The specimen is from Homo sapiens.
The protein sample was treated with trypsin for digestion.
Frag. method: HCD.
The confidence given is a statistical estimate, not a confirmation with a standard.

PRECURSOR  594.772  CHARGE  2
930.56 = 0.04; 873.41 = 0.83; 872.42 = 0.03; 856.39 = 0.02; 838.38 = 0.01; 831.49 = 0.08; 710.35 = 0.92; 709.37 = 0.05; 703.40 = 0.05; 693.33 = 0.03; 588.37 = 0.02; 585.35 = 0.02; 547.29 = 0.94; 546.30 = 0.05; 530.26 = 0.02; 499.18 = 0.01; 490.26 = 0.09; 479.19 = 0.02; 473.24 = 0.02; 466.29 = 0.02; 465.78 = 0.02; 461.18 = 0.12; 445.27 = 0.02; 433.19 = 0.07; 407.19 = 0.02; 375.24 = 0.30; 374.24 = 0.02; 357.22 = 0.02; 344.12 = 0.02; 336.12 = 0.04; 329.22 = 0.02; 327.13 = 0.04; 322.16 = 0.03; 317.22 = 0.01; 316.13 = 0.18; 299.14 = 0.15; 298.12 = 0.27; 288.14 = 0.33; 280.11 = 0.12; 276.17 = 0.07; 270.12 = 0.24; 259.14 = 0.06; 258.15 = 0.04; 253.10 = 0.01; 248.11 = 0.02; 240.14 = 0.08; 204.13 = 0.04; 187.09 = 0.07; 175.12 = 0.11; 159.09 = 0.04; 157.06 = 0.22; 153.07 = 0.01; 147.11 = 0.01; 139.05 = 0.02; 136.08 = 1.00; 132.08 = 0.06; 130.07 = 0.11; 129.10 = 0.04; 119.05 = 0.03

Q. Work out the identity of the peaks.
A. imm(Y) at 136.08 | y5 at 547.29 | y6 at 710.35 | y7 at 873.41 | a2 at 288.14 | y3 at 375.24 | b2-H2O at 298.12 | b2 at 316.13 | b3-H2O at 461.18 | y1 at 175.12 | y4 at 490.26 | y2 at 276.17 | y2-NH3 at 259.14 | internal YY at 327.13 | imm(W) at 159.09 | internal YGN(deam) at 336.12 | y7-NH3 at 856.39 | y5-NH3 at 530.26 | y4-NH3 at 473.24 | b3 at 479.19 | internal YYGN(deam) at 499.18

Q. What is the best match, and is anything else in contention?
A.
1. EWYYGN(deam)VTR, 0.99

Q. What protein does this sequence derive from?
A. Cytoplasmic protein NCK2 (NCK2, O43639), residues 284 to 292.